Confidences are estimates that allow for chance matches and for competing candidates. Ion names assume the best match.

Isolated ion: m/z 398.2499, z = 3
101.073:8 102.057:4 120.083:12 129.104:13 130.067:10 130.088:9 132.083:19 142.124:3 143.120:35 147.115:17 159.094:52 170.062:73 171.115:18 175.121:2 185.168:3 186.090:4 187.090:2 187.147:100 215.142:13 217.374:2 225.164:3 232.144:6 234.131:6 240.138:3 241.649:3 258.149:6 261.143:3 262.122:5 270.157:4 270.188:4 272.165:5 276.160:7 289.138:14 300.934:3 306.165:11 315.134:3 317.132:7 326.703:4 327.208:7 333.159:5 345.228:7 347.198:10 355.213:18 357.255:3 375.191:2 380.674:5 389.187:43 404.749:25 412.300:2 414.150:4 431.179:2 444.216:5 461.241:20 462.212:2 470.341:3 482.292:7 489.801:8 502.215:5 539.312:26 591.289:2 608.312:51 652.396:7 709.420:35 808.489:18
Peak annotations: 175.12 y1 | 187.15 a2 | 215.14 b2 | 232.14 y2 | 241.65 y4(2+) | 270.16 y5(2+) | 272.17 b3 | 326.70 y6(2+) | 327.21 internal GIVG | 345.23 y3 | 355.21 y7(2+) | 404.75 y8(2+) | 482.29 y4 | 489.80 y10(2+) | 539.31 y5 | 652.40 y6 | 709.42 y7 | 808.49 y8
ID: TLGIVGLGHIGR
Confidence: 0.99
Modified residues: none | Chemical formula: C53H93N17O14 | Matched intensity: 36% | Neutral mass: 1191.728 Da | Order not fixed by the main ion series: T1-L2

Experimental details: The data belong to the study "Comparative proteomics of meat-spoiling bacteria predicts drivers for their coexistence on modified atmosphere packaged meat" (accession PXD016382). Recorded for this sample: material: bacterial cells; medium: meat simulation medium; time: exponential growth phase. Enzyme used for proteolysis: trypsin. Mass spectrometer: Q Exactive HF-X. Fragmentation method: HCD.